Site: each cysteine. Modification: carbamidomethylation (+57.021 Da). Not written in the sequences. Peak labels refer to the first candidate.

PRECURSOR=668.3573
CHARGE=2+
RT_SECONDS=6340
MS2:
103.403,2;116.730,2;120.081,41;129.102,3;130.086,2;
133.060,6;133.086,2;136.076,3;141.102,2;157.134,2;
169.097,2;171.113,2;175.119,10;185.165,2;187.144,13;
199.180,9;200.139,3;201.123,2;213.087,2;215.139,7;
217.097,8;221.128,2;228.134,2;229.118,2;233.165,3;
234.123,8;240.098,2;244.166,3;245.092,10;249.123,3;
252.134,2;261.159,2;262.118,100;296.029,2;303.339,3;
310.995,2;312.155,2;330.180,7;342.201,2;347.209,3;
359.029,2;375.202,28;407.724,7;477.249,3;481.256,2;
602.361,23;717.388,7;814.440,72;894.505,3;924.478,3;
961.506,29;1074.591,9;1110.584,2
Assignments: 175.12 is y1; 602.36 is y6; 717.39 is y7; 814.44 is y8; 407.72 is y8++; 961.51 is y9; 481.26 is y9++; 1074.59 is y10; 262.12 is b2; 375.20 is b3; 245.09 is b2-NH3; 234.12 is a2; 347.21 is a3; 171.11 is int LG; 200.14 is int NI-CO; 201.12 is int SL; 213.09 is int PN(deam); 228.13 is int NI; 233.17 is int IF-CO; 261.16 is int IF; 120.08 is imm. F
Top candidate: FNIFPN(deam)GSLGIR, near certain
Modifications: deamidation on N6; Molecular formula: C62H94N16O17; Calculated monoisotopic mass: 1334.6983 Da; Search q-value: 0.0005; Measured neutral mass: 1334.700 Da

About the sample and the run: enzyme=trypsin. Data were collected on Q Exactive HF.